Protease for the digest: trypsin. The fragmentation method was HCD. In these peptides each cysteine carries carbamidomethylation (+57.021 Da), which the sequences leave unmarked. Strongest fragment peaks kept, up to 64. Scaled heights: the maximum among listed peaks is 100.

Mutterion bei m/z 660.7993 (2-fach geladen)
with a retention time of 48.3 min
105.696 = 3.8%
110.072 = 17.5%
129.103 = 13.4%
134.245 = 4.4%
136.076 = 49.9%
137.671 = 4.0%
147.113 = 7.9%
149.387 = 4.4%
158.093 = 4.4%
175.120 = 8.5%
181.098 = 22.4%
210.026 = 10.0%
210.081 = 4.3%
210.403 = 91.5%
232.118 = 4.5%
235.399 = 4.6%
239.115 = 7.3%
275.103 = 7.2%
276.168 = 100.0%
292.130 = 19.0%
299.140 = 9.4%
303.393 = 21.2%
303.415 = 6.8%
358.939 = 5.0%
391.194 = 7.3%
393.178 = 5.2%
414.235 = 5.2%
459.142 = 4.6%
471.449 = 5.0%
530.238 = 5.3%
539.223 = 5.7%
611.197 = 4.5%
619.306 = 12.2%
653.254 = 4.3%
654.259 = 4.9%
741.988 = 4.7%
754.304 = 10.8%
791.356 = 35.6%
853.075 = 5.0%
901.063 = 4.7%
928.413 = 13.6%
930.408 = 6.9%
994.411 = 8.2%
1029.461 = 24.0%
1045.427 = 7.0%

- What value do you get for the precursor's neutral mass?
  1319.584 Da, from (m/z − 1.00728) × 2.

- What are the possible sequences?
  1. YQTHGDLDDTR - 0.99

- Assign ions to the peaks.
  y(1) +R 175.120
y(2) +T 276.168
y(3) +D 391.194
y(5) +LD 619.306
y(7) +GD 791.356
y(8) +H 928.413
y(9) +T 1029.461
b(2) +YQ 292.130
b(3) +T 393.178
b(4) +H 530.238
b(9) 1045.427
y(1)-NH3 158.093
b(2)-NH3 275.103
int. TH 239.115
imm(H) 110.072
imm(Y) 136.076